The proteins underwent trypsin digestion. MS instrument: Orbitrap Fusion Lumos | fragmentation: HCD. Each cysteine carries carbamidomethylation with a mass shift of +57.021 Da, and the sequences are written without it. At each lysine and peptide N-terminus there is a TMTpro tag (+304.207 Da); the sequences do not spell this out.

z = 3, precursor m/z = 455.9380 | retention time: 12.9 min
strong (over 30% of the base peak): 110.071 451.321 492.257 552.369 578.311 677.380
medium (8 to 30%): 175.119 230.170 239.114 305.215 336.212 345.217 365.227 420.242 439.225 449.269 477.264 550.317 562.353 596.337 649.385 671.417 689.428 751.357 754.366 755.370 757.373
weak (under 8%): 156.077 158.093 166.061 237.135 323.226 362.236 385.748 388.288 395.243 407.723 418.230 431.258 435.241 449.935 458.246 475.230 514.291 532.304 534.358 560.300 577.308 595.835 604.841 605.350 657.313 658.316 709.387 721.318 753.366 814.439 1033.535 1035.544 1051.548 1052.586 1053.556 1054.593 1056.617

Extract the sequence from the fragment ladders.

Precursor m/z 455.9380 at 3+ works out to 1364.792 Da neutral mass.

y series (read from the C-terminus; start 19.018, water plus a proton):
y1 451.321: +432.303 = K(+304.21)
y2 552.369: +101.048 = T
y3 689.428: +137.059 = H
Beyond the last y ion, up to the whole peptide (MH+): 676.37 = a gap consistent with W + W, after taking off the terminal +304.21

b-ion ladder, read starting at the N-terminus, from a single proton (1.007):
b1 362.236: +361.229 = G with the terminal +304.21
b2 449.269: +87.033 = S
b3 578.311: +129.042 = E
b4 677.380: +99.069 = V
b5 814.439: +137.059 = H
From the final b ion to the full peptide (MH+, water subtracted): 533.35 = maybe K(+304.21) + T; order not shown

It matches GSEVHTK, which is 1364.791 Da by calculation.

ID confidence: 99%
Ions assigned: {"451.321": "y1", "552.369": "y2", "689.428": "y3", "345.217": "y3 2+", "362.236": "b1", "449.269": "b2", "578.311": "b3", "677.380": "b4", "814.439": "b5", "407.723": "b5 2+", "458.246": "b6 2+", "534.358": "y2-H2O", "671.417": "y3-H2O", "336.212": "y3-H2O 2+", "385.748": "y4-H2O 2+", "431.258": "b2-H2O", "560.300": "b3-H2O", "550.317": "a3", "649.385": "a4", "449.935": "parent-H2O 3+", "237.135": "internal VH", "239.114": "internal HT", "110.071": "imm(H)", "305.215": "tag ion"}